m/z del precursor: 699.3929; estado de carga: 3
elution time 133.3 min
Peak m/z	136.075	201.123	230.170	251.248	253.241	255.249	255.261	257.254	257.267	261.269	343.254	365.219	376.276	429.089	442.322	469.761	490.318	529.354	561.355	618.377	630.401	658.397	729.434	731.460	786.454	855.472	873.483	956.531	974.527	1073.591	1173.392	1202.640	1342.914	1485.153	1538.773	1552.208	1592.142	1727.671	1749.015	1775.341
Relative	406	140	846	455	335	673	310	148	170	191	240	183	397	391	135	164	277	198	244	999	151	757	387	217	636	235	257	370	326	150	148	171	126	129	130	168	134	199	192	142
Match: [TMT6plex]-LVSEAGSTVEYLGANK[TMT6plex]
Confidence in the match: 99%
Alternative assignments: none
Modified residues: a TMT 6/10/11-plex tag on the N-terminus and a TMT 6/10/11-plex tag on K16
Theoretical neutral mass: 2095.1567 Da
Error: +0.1 ppm
Organism: Cyprinodon variegatus
Peaks accounted for: 376.276 y(1) +K[TMT6plex]; 490.318 y(2) +N; 561.355 y(3) +A; 618.377 y(4) +G; 731.460 y(5) +L; 343.254 b(1) +[TMT6plex]-L; 442.322 b(2) +V; 529.354 b(3) +S; 658.397 b(4) +E; 729.434 b(5) +A; 786.454 b(6) +G; 873.483 b(7) +S; 974.527 b(8) +T; 1202.640 b(10) +VE; 855.472 b(7)-H2O; 956.531 b(8)-H2O; 630.401 a(4); 201.123 int(TV); 136.075 imm(Y); 230.170 whole tag

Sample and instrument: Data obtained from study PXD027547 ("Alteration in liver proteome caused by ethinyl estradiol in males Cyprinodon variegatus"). Sample from Cyprinodon variegatus. Sample details: run type: fraction series; material: liver; sex: male; TMT mix: 5 ethinyl estradiol 100 ng/L pools and 5 solvent control (DMSO) pools; time: 7 days exposure. Proteins were subjected to digestion with trypsin. The mass spectrometer was LTQ Orbitrap Elite.